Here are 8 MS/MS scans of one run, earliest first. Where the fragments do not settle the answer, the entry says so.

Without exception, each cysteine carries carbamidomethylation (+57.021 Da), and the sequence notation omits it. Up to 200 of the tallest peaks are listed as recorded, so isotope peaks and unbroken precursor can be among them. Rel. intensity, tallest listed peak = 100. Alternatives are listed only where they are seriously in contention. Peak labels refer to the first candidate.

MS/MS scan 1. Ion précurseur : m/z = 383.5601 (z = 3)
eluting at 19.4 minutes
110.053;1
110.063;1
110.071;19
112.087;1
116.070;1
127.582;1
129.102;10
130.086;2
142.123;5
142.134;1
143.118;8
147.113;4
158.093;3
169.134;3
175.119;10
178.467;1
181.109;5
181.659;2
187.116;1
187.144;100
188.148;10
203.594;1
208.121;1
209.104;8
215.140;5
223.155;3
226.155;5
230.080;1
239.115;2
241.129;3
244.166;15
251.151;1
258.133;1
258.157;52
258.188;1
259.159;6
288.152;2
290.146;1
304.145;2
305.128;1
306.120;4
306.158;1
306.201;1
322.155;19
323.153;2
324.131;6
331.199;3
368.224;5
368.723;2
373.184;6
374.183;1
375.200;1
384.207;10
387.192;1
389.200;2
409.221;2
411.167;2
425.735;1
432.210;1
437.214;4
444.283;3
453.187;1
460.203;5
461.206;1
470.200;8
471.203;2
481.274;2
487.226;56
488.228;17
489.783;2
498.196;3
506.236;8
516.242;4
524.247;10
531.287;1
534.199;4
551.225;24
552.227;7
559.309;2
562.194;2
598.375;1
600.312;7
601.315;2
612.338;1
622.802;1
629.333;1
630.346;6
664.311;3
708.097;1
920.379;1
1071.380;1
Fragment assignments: y1 = 175.12, y5 = 598.38, y6++ = 368.22, y7++ = 425.74, y8++ = 489.78, y1-NH3 = 158.09, y8-NH3++ = 481.27, a2 = 143.12, H immonium = 110.07, R-NH3 immonium = 112.09, y6++ iso1 = 368.72
Assignment: AVKDHGLRPR
P(correct): 70%
Probable co-eluting peptide: HADLSPK (2+, m/z 384.21): y1 = 147.11, b2 = 209.10, y2 = 244.17, b3 = 324.13, y3 = 331.20, b4 = 437.21, y4 = 444.28, b5 = 524.25, y5 = 559.31, y6 = 630.35

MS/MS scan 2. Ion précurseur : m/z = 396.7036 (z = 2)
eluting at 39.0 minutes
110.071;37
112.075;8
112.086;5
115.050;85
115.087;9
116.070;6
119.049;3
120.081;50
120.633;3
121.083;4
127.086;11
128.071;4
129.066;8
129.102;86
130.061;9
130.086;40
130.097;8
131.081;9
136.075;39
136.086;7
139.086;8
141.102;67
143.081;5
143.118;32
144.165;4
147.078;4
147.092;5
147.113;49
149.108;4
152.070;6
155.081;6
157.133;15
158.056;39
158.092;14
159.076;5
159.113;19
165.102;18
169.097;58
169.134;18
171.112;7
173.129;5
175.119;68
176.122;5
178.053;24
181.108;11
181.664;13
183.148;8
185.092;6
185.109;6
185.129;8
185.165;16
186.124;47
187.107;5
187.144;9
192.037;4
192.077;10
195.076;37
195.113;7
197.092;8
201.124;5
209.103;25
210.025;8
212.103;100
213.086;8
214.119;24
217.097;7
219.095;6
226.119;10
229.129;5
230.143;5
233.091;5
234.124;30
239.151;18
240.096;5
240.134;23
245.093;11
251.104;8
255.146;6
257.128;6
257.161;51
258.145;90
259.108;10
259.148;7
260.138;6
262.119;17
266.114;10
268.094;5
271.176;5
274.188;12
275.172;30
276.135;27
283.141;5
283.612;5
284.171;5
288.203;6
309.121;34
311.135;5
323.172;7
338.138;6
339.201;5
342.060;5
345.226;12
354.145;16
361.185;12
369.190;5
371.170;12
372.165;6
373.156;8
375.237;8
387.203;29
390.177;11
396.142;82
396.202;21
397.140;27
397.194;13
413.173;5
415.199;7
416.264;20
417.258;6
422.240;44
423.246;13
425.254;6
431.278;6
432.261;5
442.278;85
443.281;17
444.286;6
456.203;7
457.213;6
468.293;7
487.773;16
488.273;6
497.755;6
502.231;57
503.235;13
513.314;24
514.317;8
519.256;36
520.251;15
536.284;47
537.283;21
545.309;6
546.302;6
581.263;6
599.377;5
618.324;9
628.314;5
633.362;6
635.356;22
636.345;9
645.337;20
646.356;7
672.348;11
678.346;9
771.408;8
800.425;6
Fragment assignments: none
Assignment: none found

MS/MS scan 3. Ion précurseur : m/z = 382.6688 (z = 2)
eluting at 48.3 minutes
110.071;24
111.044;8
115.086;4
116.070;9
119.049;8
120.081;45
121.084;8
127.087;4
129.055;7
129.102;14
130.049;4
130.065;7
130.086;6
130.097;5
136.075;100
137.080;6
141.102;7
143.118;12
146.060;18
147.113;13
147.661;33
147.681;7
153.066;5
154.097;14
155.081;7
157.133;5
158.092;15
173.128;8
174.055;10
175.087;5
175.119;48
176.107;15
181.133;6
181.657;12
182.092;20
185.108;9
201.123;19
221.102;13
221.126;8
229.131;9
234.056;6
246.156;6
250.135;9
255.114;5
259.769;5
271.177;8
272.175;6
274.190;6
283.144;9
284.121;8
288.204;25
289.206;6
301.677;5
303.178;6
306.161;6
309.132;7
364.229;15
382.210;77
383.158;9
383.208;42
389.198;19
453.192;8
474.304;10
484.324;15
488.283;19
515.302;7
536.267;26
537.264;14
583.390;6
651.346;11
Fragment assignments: none
Assignment: none found

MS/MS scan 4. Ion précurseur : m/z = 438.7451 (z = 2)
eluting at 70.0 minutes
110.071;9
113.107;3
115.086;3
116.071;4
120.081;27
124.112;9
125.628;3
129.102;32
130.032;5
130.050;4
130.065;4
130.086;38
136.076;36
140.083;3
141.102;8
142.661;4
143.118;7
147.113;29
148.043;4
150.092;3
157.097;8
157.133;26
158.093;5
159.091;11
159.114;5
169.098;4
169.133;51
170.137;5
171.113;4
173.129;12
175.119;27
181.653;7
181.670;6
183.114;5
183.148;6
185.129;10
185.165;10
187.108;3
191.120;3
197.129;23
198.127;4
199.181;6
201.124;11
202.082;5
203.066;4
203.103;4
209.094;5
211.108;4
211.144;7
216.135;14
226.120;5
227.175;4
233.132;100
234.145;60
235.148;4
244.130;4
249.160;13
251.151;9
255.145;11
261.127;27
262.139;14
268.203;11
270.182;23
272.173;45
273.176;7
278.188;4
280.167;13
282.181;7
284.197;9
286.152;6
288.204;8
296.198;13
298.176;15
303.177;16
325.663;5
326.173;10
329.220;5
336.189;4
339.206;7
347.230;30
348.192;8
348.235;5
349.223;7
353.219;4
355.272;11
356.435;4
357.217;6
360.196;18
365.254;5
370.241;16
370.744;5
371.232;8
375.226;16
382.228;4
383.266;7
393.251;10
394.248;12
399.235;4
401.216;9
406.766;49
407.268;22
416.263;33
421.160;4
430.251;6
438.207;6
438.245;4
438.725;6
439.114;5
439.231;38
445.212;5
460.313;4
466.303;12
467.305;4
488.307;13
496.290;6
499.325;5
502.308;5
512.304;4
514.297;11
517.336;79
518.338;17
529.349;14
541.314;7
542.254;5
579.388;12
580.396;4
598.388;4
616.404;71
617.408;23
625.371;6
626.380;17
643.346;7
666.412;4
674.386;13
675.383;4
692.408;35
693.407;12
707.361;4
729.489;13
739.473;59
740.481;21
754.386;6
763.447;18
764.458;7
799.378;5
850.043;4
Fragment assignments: y1 = 147.11, y2 = 262.14, y3 = 375.23, y4 = 488.31, y5 = 674.39, b2 = 203.10, y1-H2O = 129.10, y1-NH3 = 130.09, y2-H2O = 244.13, W immonium = 159.09, y5 iso1 = 675.38
Assignment: TTWILDK
P(correct): 80%

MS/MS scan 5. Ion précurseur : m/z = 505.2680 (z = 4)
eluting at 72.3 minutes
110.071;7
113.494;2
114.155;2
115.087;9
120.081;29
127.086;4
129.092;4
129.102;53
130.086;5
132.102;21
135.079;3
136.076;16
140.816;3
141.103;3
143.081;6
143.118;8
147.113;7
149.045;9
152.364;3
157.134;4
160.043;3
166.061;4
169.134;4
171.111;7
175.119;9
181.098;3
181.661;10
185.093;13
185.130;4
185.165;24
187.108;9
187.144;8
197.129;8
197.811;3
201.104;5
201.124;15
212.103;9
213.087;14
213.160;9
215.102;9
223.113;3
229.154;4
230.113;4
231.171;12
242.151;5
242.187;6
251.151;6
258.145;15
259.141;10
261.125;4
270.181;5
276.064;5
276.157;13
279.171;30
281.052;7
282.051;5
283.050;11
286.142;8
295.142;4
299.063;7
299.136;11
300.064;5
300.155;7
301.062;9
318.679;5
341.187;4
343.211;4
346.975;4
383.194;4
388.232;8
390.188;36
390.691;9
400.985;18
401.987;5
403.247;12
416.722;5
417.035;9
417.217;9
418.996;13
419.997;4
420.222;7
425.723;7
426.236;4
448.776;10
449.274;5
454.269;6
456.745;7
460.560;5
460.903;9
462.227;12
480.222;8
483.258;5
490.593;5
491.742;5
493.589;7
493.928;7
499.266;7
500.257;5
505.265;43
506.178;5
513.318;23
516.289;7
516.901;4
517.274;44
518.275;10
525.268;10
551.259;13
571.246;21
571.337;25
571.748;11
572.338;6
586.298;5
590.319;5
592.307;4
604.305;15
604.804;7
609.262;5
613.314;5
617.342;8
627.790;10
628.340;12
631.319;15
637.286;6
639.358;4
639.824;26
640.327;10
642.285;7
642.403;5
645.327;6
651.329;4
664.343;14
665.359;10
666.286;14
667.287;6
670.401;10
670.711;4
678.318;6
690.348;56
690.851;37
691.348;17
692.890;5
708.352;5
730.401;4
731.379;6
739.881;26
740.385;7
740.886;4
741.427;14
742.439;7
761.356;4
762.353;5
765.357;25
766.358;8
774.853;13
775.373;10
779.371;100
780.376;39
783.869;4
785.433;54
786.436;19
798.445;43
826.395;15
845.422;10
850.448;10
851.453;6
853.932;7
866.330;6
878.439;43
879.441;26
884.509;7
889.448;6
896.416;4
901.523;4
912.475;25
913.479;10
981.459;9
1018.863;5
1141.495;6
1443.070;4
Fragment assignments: none
Assignment: none found
Some peaks fit a peptide that may have been co-isolated: RVFPAVDVNPSGTR (3+, m/z 505.61): y1 = 175.12, b3 = 403.25, y4 = 420.22, y5 = 517.27, b5 = 571.34, y6 = 631.32, b6 = 670.40, b7 = 785.43

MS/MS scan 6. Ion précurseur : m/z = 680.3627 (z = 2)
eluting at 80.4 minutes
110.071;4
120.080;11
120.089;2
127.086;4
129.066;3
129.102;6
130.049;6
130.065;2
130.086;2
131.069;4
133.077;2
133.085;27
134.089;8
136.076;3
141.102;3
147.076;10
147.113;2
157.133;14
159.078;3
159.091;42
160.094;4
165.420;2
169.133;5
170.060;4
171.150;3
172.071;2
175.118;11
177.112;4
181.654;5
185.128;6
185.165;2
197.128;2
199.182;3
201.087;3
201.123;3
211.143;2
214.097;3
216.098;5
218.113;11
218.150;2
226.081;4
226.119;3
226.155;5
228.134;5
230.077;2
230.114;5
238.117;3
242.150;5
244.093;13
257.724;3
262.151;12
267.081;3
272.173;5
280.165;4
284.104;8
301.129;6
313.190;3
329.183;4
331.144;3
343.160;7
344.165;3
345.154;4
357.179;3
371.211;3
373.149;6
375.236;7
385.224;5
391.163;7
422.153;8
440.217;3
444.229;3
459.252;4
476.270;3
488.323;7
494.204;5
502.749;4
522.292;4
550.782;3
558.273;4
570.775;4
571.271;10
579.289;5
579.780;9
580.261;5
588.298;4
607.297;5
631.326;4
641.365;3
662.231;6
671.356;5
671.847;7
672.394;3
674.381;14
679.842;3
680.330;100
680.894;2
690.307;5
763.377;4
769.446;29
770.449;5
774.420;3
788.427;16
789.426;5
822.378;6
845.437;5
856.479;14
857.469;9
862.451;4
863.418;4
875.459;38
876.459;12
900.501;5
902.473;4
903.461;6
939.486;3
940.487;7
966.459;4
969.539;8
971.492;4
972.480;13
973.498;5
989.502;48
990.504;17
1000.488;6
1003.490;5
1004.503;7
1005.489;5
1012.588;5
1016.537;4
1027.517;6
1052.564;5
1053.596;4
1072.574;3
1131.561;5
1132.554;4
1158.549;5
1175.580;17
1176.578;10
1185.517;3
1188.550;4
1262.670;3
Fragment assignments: y1 = 147.11, y4 = 476.27, y6 = 672.39, y7 = 769.45, y7++ = 385.22, y8 = 856.48, b2 = 244.09, b3 = 391.16, y1-H2O = 129.10, y1-NH3 = 130.09, y4-NH3 = 459.25, b2-H2O = 226.08, b3-H2O = 373.15, a2 = 216.10, p-H2O++ = 671.36, p-NH3++ = 671.85, F immonium = 120.08, y7 iso1 = 770.45
Assignment: ENFLSPPVVETK
P(correct): 75%
Probable co-eluting peptide: ALWNSNGELISR (2+, m/z 680.35): y1 = 175.12, b2 = 185.13, y2 = 262.15, y3 = 375.24, y4 = 488.32, y6 = 674.38, y7 = 788.43, y8 = 875.46, y9 = 989.50, y10 = 1175.58

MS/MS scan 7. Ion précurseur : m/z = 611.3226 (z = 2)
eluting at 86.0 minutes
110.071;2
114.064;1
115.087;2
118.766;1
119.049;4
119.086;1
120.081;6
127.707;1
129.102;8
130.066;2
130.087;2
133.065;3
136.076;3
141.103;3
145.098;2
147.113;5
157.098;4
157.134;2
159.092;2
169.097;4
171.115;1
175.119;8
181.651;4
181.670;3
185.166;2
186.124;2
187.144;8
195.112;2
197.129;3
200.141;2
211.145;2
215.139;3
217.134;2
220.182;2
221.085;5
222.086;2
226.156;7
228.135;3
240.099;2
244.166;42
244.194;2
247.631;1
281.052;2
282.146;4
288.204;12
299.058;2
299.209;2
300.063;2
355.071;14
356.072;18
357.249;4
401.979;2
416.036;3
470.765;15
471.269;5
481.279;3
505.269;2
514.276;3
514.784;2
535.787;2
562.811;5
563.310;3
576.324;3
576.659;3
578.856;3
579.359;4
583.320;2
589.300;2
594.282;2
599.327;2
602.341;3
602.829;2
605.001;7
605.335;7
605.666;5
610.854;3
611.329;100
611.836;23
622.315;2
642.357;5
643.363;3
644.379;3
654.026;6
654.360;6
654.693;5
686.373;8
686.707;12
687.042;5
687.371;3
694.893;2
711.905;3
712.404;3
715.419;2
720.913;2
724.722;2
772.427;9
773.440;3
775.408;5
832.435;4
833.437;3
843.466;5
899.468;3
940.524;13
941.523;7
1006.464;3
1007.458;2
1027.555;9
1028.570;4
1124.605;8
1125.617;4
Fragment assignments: none
Assignment: unknown

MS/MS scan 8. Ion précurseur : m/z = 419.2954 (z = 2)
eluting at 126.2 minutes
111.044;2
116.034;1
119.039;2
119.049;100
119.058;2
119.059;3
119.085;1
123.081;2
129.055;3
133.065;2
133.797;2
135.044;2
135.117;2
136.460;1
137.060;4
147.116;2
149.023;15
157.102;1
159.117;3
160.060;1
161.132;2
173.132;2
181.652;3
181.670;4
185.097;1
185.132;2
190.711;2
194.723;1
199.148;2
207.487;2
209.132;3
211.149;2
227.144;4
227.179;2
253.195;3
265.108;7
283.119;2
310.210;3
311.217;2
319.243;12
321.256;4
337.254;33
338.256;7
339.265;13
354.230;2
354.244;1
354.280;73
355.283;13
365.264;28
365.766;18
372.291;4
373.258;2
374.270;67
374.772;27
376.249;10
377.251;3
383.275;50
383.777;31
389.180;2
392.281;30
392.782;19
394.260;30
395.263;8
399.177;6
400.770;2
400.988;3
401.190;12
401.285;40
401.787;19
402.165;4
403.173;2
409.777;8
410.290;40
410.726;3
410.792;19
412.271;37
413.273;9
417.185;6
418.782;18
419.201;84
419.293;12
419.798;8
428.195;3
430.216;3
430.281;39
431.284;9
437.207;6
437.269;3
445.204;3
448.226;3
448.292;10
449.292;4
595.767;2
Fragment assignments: none
Assignment: no confident match

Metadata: Organism: Mycobacterium tuberculosis H37Rv. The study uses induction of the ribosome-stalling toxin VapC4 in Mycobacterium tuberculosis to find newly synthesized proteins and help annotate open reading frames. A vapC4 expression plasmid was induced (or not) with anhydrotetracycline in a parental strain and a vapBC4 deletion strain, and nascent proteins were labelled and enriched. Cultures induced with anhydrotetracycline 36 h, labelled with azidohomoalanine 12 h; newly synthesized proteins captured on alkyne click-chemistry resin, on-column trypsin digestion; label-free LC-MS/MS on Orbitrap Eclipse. The peptides result from digestion with trypsin. Mass spectrometer: Orbitrap Eclipse.